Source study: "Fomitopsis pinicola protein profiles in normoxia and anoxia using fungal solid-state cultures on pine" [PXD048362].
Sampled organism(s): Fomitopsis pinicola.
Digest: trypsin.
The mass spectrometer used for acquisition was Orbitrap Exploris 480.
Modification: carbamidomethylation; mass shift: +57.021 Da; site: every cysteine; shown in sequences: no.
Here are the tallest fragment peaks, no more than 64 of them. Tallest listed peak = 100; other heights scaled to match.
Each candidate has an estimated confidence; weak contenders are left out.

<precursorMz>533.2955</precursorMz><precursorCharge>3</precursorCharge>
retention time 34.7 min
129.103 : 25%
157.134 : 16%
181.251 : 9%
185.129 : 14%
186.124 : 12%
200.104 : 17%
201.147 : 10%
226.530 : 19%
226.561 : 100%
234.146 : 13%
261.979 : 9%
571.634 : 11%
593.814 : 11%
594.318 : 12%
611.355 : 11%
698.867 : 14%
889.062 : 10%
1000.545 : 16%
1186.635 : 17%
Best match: IAQVWDDEKLRPK, probability 90%
Modified residues: none
Intensity explained: 36%
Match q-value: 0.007
Source protein: Uncharacterized protein (FOMPIDRAFT_1032485, S8DSR7)
Position in protein: 347-359
Measured neutral mass: 1596.865 Da
Residues the ladder does not order: I1-A2, Q3-V4, D6-K13
Explained peaks:
* 129.103 = y1-H2O
* 157.134 = a2
* 185.129 = b2
* 593.814 = y9 2+
* 594.318 = y9 2+ isotope
* 698.867 = y11-NH3 2+
* 1000.545 = y8
* 1186.635 = y9